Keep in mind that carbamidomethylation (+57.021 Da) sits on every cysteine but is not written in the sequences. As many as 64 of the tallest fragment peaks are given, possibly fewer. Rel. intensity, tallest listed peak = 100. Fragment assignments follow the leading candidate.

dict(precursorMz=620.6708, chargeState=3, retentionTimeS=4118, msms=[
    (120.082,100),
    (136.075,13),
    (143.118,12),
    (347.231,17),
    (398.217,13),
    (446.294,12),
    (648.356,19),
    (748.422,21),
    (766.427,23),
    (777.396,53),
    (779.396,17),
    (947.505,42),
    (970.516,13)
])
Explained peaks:
m/z 347.231: y3 +SLK
m/z 446.294: y4 +V
m/z 648.356: y6 +SD
m/z 777.396: y7 +E
m/z 947.505: y9 +GL
m/z 398.217: b3 +LHF
m/z 766.427: b7
m/z 970.516: b9 +FG
m/z 748.422: b7-H2O
m/z 120.082: immonium F
Putative peptide: LHFGPTIFGLESDVSLK (0.99)
Calculated monoisotopic mass: 1858.9829 Da
Matched intensity: 88%
Bonds covered: 8 of 16
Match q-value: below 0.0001
Order not shown by the fragments: L1-F3, G4-I7, S12-D13, S15-K17

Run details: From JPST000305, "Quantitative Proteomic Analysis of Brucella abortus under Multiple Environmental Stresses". Origin (species): Brucella abortus. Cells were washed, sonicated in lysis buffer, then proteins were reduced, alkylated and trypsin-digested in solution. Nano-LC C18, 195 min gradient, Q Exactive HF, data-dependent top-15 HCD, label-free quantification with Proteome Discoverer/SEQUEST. Conditions of this sample: strain: 104-M; material: cells. Protease: trypsin.